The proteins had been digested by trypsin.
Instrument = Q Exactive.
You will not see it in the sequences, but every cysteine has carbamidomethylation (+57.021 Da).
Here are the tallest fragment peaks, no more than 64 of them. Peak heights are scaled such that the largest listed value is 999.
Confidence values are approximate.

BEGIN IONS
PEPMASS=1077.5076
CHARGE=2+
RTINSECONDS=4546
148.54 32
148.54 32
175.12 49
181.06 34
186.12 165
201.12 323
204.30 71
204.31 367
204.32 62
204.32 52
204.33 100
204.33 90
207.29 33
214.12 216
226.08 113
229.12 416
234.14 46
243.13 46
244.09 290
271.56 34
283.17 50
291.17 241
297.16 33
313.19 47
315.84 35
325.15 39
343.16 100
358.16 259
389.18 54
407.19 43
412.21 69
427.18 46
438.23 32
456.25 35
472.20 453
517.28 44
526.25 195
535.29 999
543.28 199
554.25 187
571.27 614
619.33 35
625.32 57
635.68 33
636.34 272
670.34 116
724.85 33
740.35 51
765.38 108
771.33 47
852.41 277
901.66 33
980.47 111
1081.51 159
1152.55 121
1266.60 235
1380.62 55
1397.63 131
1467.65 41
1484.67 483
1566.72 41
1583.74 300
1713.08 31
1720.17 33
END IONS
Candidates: {"DLENVVSMNATQSETPFGSK": "high, 99%"}
Matched intensity: 81%
Bond coverage: 17 of 19
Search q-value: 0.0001
Neutral mass: 2153.001 Da
Order not fixed by the main ion series: D1-L2, S19-K20
Peak identities:
ion	m/z
y2	234.14
y3	291.17
y4	438.23
y5	535.29
y6	636.34
y7	765.38
y8	852.41
y9	980.47
y10	1081.51
y11	1152.55
y12	1266.60
y13	1397.63
y14	1484.67
y15	1583.74
b2	229.12
b3	358.16
b4	472.20
b5	571.27
b6	670.34
y5-H2O	517.28
y13-NH3	1380.62
y14-NH3	1467.65
y15-NH3	1566.72
b5-NH3	554.25
b7-NH3	740.35
a2	201.12
a5	543.28
int. NV-CO	186.12
int. NV	214.12
int. EN-H2O	226.08
int. LE	243.13
int. EN	244.09
int. NVV	313.19
int. ENV-H2O	325.15
int. ENV	343.16
int. PFGS	389.18
int. LENV	456.25